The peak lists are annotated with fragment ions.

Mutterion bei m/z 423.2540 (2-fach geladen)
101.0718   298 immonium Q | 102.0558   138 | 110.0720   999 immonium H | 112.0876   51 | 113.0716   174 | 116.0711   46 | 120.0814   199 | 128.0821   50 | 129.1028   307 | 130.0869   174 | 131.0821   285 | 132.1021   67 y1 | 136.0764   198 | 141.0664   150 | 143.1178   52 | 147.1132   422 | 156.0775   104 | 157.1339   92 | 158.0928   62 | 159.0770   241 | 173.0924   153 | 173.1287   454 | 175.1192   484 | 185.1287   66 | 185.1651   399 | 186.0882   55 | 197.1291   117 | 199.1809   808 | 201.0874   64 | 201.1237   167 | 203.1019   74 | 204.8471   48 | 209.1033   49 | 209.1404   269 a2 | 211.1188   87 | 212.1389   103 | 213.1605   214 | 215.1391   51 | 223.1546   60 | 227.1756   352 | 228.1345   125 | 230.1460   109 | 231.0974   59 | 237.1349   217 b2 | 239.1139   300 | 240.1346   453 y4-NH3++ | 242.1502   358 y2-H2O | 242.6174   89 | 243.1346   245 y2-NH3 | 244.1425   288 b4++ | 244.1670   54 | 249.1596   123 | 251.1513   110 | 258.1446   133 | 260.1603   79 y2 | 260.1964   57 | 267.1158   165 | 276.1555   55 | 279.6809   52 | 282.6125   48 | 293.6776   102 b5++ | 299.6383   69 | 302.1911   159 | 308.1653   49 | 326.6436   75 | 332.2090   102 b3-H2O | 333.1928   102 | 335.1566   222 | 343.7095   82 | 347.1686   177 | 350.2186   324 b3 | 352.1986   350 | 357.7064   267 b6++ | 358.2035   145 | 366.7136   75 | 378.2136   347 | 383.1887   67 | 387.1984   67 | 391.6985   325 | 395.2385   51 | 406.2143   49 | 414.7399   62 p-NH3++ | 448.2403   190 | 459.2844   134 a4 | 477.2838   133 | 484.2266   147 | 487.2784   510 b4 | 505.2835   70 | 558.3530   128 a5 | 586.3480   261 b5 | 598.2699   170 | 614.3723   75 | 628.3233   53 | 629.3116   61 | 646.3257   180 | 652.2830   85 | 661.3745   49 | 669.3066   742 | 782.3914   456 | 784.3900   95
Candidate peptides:
* HVLHVQL, 0.90
Calculated mass: 844.4919 Da; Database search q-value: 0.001; Termini: one end was not made by the enzyme; Order not fixed by the main ion series: H1-V2

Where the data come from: Taxonomy: Homo sapiens. Experimental condition: run type: pooled QC; method: Q Exactive HF-X, label-free data-dependent acquisition, unfractionated. For digestion, trypsin was used. Fragment ions were generated by HCD.